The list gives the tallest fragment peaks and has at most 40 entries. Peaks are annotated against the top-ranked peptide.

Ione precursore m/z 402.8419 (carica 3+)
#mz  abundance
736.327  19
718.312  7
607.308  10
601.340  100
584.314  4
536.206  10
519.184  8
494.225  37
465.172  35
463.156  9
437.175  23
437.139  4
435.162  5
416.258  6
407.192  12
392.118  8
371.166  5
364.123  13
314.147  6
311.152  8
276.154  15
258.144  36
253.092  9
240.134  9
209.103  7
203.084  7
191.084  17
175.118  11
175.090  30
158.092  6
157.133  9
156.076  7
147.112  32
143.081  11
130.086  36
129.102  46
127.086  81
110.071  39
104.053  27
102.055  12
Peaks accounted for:
- 147.112: y1
- 276.154: y2
- 407.192: y3
- 494.225: y4
- 607.308: y5
- 129.102: y1-H2O
- 130.086: y1-NH3
- 258.144: y2-H2O
- 465.172: b4-CH4SO
- 536.206: b5-CH4SO
- 736.327: b7-CH4SO
- 102.055: E immonium
- 104.053: M immonium
- 110.071: H immonium
Suggested sequence: M[+15.9949]EDHAISMEK
Match probability: 0.99
PTMs: oxidation on M1
Elemental formula: C48H79N13O19S2
Calculated mass: 1205.5057 Da
Precursor error: -1.5 ppm
Explained intensity: 47%
Backbone bonds with an ion: 5 of 9
From protein: Glycine--tRNA ligase (glyQS, A0AA87NR43)
Protein positions: 1-10
Observed mass: 1205.504 Da
Residues the ladder does not order: M1-A5

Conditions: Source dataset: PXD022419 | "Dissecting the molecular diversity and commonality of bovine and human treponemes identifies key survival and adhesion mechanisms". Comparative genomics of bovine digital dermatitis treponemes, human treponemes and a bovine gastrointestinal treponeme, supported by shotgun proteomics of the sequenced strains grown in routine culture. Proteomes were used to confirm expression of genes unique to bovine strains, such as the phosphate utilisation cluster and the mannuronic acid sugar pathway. Recorded for this sample: material: cell pellet. The digesting enzyme was trypsin. Spectra from Q Exactive.